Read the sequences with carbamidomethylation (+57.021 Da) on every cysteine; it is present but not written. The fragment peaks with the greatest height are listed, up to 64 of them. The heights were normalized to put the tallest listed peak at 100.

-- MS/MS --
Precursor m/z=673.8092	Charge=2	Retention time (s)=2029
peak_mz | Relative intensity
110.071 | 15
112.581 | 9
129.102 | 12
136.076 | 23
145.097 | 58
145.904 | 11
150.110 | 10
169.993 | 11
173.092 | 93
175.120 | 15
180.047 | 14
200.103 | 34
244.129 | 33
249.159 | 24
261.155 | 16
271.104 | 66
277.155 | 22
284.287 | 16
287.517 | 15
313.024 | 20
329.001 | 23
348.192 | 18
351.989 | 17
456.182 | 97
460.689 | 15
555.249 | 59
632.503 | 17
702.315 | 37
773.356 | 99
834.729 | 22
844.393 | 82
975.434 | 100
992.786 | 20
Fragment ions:
| m/z | ion |
|---|---|
| 110.071 | immonium H |
| 145.097 | a2 |
| 173.092 | b2 |
| 200.103 | AQ internal |
| 244.129 | b3 |
| 271.104 | y2 |
| 456.182 | y4 |
| 555.249 | y5 |
| 702.315 | y6 |
| 773.356 | y7 |
| 844.393 | y8 |
| 975.434 | y9 |
Putative peptide: TAAQMAAFVGQHD
Estimated probability: 0.99
Other contenders: -
PTMs: none
Elemental formula: C57H87N17O19S
Theoretical neutral mass: 1345.6085 Da
Precursor mass error: -3.4 ppm
Intensity explained: 69%
Bond coverage: 9 of 12
Protein: Ankyrin repeat and MYND domain-containing protein 2 (ANKMY2, Q8IV38)
Position in protein: 115-127
Organism: Homo sapiens
Residues whose order the peaks leave open: T1-A2, G10-Q11, H12-D13

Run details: This one is from Homo sapiens. Fragmentation mode: HCD.